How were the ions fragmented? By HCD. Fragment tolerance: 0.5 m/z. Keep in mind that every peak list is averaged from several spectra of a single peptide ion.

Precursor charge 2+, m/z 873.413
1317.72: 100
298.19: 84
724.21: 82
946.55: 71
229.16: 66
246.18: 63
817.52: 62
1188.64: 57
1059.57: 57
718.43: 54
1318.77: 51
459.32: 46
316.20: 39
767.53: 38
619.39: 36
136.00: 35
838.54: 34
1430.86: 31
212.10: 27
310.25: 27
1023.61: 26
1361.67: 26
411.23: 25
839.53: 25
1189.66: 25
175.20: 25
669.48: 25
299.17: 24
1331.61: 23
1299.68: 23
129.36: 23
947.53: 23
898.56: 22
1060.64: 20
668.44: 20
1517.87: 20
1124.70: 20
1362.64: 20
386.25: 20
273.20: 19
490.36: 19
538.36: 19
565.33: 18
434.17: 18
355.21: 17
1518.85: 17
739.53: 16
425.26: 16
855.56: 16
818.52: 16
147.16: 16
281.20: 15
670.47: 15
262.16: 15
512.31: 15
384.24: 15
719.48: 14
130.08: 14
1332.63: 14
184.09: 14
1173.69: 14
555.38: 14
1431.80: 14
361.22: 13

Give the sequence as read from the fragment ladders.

A precursor at m/z 873.413 with charge 2+ means a neutral mass of 1744.811 Da.

y series, read from the C-terminus, beginning at water plus a proton (19.018):
y1 175.20: +156.18 = R
y2 246.18: +70.98 = A
y3 361.22: +115.04 = D
y4 490.36: +129.14 = E
y5 619.39: +129.03 = E
y6 718.43: +99.04 = V
y7 817.52: +99.09 = V
y8 946.55: +129.03 = E
y9 1059.57: +113.02 = L/I
y10 1188.64: +129.07 = E
y11 1317.72: +129.08 = E
y12 1430.86: +113.14 = L/I
y13 1517.87: +87.01 = S
Going from the last y ion to the whole peptide (MH+): 227.95 = maybe D + L/I, or E + V, or M + P, or N + N; order not shown

Reading from the N-terminal end, the b series starts at a proton (1.007):
b2 229.16: +228.15 = maybe D + L/I, or E + V, or M + P, or N + N; order not shown
b3 316.20: +87.04 = S

Result: <gap 228.15>SLEELEVVEEDAR, incomplete where a mass is shown. I and L are not distinguished.

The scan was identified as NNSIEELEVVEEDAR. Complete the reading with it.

- NN: calculated 228.086, observed 228.15
The whole peptide comes to 1744.812 Da, against 1744.811 measured.

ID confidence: very high, 99%
Assignments:
ion	m/z
y1	175.20
b2-NH3	212.10
b2	229.16
y2	246.18
b3-H2O	298.19
b3	316.20
y3	361.22
b4-H2O	411.23
y4	490.36
y5	619.39
b6-H2O	669.48
y6	718.43
y6 13C	719.48
y7	817.52
y7 13C	818.52
y8	946.55
y8 13C	947.53
y9	1059.57
y9 13C	1060.64
y10	1188.64
y10 13C	1189.66
y11-H2O	1299.68
y11	1317.72
y11 13C	1318.77
y12	1430.86
y12 13C	1431.80
y13	1517.87
y13 13C	1518.85